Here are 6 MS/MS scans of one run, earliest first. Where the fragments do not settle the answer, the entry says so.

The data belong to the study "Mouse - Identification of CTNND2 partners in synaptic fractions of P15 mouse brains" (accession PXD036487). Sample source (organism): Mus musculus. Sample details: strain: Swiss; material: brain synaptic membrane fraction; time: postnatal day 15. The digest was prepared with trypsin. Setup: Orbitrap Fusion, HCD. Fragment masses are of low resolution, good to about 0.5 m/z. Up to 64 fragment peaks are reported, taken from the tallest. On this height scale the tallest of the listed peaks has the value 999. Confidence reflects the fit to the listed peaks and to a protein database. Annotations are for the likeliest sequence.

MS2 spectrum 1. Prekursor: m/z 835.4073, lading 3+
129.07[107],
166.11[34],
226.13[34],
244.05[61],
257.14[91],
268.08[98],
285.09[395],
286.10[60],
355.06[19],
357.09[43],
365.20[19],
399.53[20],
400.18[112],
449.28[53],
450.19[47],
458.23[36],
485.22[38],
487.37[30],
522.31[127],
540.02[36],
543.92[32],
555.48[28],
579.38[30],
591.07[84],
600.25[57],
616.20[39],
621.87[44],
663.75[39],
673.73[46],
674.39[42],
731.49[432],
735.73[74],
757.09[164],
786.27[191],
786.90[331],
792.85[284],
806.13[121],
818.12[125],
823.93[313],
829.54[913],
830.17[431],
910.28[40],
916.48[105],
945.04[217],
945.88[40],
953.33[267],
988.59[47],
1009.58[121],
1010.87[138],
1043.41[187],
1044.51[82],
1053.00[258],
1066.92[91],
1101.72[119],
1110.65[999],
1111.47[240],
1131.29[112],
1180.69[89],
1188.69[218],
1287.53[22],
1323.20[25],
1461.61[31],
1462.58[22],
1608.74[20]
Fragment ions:
- y4, 458.23
- y10, 1043.41
- y10^2, 522.31
- y12 +EN[Deamidated], 1287.53
- y18^2, 953.33
- y19^2 +D, 1010.87
- y20^2 +L, 1066.92
- y21^2 +Q, 1131.29
- y22^2 +D, 1188.69
- y22^3, 792.85
- b4, 485.22
- b5 +D, 600.25
- b7 +SV, 786.27
- b10^2 +SGR, 543.92
- b12^2 +ME, 673.73
- b13 +N[Deamidated], 1461.61
- b13^2, 731.49
- b17^2, 916.48
- y22-H2O^3, 786.90
- b2-H2O, 226.13
- precursor-H2O^3, 829.54
- y10 13C, 1044.51
- b13 13C, 1462.58
Proposed peptide: KDQLDSVSGRMEN[Deamidated]GPSESKPVSR
Confidence in the match: 85%
Competing matches: none

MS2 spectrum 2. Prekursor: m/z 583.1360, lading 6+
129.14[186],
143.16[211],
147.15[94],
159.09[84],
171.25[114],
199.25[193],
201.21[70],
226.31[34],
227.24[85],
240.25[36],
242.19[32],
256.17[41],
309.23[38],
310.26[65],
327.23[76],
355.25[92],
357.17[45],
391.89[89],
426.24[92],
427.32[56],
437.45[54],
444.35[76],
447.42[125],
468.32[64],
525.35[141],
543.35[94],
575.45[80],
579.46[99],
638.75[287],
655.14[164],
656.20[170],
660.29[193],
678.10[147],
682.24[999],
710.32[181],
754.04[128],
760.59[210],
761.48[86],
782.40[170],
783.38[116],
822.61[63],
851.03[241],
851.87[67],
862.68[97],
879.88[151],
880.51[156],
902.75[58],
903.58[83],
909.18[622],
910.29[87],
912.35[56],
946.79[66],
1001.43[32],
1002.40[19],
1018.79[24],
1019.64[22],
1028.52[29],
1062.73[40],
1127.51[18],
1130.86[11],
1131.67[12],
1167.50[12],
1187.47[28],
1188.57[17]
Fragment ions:
- y1 +K, 147.15
- y2 +Y, 310.26
- y3 +H, 447.42
- y6 +PTH, 782.40
- y6^2, 391.89
- y13^2, 862.68
- y17^2, 1062.73
- y21^3, 851.03
- y22^3 +S, 879.88
- y23^3 +S, 909.18
- y24^3 +I, 946.79
- b2 +AV, 171.25
- b4 +EG, 357.17
- b5 +S, 444.35
- b6 +V, 543.35
- b7 +L, 656.20
- y1-H2O, 129.14
- b5-H2O, 426.24
- b6-H2O, 525.35
- a2, 143.16
- imm W, 159.09
Proposed peptide: AVEGSVLISSSSDHSLTVWKELEQKPTHHYK selected as M+1
Confidence in the match: 99%
Competing matches: none

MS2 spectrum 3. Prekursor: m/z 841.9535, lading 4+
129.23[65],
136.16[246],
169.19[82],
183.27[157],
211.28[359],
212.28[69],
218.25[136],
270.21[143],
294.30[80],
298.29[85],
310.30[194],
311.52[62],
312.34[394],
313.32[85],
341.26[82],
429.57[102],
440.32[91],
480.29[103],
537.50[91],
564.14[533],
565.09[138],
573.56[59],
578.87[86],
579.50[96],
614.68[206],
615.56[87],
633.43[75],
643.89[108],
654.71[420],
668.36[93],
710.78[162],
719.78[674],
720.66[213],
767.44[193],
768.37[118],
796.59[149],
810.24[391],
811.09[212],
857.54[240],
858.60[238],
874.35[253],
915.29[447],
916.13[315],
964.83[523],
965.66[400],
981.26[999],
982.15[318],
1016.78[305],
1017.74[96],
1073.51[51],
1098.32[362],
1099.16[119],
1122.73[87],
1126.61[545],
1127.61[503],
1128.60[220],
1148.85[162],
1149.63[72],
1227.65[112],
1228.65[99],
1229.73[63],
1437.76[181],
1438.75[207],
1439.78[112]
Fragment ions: nothing assigned
Proposed peptide: no confident match

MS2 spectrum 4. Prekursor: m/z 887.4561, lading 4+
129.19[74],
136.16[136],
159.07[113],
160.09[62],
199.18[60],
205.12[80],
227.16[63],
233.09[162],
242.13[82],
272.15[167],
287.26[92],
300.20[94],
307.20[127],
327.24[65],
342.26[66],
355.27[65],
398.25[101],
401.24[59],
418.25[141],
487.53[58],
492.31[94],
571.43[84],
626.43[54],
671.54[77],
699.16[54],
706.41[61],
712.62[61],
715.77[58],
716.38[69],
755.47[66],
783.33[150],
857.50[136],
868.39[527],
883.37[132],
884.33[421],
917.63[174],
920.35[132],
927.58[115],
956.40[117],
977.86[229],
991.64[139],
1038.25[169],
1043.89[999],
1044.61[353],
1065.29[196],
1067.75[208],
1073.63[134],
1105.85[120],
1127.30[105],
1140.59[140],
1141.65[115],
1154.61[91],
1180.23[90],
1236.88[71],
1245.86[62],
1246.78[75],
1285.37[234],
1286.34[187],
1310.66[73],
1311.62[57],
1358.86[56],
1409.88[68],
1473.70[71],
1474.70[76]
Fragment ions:
- y4, 487.53
- y6 +LA, 671.54
- y22^2, 1180.23
- y23^2 +I, 1236.88
- y24^2 +P, 1285.37
- y24^3, 857.50
- y25^2 +F, 1358.86
- y27^3 +IT, 977.86
- y29^3 +PT, 1043.89
- b2 +MT, 233.09
- b4 +GQ, 418.25
- y1-H2O, 129.19
- y3-H2O, 398.25
- b3-H2O, 272.15
- b4-NH3, 401.24
- b17-H2O^2, 927.58
- a2, 205.12
- a12, 1246.78
Proposed peptide: MTGQPTITFPISHTMLDEDGTSLNSSILAALRK selected as M+1
Confidence in the match: 85%
Competing matches: none

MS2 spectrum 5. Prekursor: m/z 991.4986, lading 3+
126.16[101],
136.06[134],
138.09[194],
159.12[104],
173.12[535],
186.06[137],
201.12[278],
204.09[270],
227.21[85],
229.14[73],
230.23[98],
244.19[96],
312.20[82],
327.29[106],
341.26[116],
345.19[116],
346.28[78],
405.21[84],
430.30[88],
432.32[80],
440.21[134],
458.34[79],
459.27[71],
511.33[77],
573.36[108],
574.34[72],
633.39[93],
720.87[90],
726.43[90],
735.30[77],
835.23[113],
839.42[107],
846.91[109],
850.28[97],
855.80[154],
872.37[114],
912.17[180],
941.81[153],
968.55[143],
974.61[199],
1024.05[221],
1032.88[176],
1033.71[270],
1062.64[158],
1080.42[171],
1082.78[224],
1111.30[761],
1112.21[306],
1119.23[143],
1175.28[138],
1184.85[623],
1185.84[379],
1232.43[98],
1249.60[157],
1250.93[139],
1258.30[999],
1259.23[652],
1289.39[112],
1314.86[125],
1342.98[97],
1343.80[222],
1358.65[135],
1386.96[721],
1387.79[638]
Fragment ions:
- y2 +GK, 204.09
- y14^2, 726.43
- y16^2 +EE, 855.80
- y17^2 +L, 912.17
- y18^2 +L, 968.55
- y19^2 +E, 1032.88
- y20^2 +V, 1082.78
- y21^2 +G, 1111.30
- y22^2 +F, 1184.85
- y23^2 +F, 1258.30
- y23^3, 839.42
- y24^2 +I, 1314.86
- y25^2 +G, 1342.98
- y26^2 +S, 1386.96
- b2 +TV, 201.12
- b4 +SG, 345.19
- b5 +I, 458.34
- b20^2, 1062.64
- y2-H2O, 186.06
- y6-H2O, 633.39
- y19-H2O^2, 1024.05
- b5-H2O, 440.21
- a2, 173.12
- a5, 430.30
- imm Y, 136.06
Proposed peptide: TVSGIFFGVELLEEGRGQGFTD[Dehydrated]GVYQGK
Confidence in the match: 40%
Competing matches: TVSGIFFGVELLEEGRGQGFT[Dehydrated]DGVYQGK (confidence 15%); TVSGIFFGVELLE[Dehydrated]EGRGQGFTDGVYQGK (confidence 10%); TVSGIFFGVELLEE[Dehydrated]GRGQGFTDGVYQGK (confidence 10%)

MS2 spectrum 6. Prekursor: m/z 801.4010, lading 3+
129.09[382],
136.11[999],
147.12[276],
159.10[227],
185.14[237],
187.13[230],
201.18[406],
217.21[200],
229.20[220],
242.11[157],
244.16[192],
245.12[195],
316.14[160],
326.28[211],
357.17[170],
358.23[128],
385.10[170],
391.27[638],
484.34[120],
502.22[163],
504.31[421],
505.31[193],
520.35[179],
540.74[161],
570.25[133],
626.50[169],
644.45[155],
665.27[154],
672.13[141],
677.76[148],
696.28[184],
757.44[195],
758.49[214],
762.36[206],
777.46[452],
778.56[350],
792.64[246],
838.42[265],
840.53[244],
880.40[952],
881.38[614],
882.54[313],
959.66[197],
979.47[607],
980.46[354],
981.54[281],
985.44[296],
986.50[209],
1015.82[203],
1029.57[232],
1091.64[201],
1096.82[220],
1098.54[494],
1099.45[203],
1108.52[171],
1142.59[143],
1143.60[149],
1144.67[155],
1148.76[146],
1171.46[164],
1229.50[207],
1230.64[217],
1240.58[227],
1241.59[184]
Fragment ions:
- y1 +K, 147.12
- y3 +PF, 391.27
- y4 +E, 520.35
- y7 +GSI, 777.46
- y8 +C, 880.40
- y9 +V, 979.47
- y10 +Y, 1142.59
- y11 +S, 1229.50
- b2 +IS, 201.18
- b6, 644.45
- b7 +L, 757.44
- b9 +VE, 985.44
- b11 +GE, 1171.46
- y1-H2O, 129.09
- y20-H2O^2, 1091.64
- b8-H2O, 838.42
- b12-H2O, 1240.58
- imm Y, 136.11
- y8 13C, 881.38
- y9 13C, 980.46
- b9 13C, 986.50
- b12-H2O 13C, 1241.59
Proposed peptide: ISSLDQLVEGESYVCGSIEPFK selected as M+2
Confidence in the match: 90%
Competing matches: none